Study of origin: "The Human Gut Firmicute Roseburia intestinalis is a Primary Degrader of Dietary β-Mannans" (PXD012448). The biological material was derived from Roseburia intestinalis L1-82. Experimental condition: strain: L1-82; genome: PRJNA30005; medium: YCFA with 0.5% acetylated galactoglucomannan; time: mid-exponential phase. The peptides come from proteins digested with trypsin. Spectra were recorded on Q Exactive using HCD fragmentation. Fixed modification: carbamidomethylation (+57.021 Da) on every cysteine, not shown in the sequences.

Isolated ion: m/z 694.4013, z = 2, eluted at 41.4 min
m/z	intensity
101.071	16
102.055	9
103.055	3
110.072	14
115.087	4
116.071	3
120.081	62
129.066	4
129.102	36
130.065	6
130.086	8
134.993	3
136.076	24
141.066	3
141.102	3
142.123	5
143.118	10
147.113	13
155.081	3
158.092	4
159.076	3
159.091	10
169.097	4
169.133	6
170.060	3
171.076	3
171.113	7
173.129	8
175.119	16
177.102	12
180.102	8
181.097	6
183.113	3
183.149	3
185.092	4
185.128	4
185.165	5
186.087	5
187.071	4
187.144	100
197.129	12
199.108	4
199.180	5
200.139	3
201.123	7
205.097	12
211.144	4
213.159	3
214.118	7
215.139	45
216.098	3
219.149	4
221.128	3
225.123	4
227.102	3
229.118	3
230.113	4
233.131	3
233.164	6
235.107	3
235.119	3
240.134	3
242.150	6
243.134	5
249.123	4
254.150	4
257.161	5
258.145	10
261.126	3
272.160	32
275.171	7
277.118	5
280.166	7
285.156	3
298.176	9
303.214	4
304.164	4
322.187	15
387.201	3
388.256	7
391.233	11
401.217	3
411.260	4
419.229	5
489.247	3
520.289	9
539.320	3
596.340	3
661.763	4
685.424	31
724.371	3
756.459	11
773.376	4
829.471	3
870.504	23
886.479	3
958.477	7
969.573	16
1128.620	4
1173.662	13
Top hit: TLGFVNAPSLLQK
Certainty: 0.65
Other contenders: TLGFVNAPSLIQK, 0.30
Measured neutral mass: 1386.788 Da
Ions assigned (first sequence): 147.11 (y(1)), 275.17 (y(2)), 388.26 (y(3)), 685.42 (y(6)), 756.46 (y(7)), 870.50 (y(8)), 969.57 (y(9)), 1173.66 (y(11)), 215.14 (b(2)), 272.16 (b(3)), 419.23 (b(4)), 129.10 (y(1)-H2O), 130.09 (y(1)-NH3), 257.16 (y(2)-H2O), 258.15 (y(2)-NH3), 197.13 (b(2)-H2O), 254.15 (b(3)-H2O), 401.22 (b(4)-H2O), 187.14 (a(2)), 391.23 (a(4)), 141.10 (int AP-CO), 143.12 (int LG-CO), 158.09 (int NA-CO), 169.10 (int AP), 171.11 (int LG), 173.13 (int SL-CO), 177.10 (int GF-CO), 183.11 (int SL-H2O), 185.09 (int PS), 186.09 (int NA), 201.12 (int SL), 205.10 (int GF), 214.12 (int VN), 242.15 (int LQ), 280.17 (int PSL-H2O), 285.16 (int VNA), 298.18 (int PSL), 304.16 (int GFV), 411.26 (int PSLL), 539.32 (int PSLLQ), 101.07 (imm Q), 120.08 (imm F)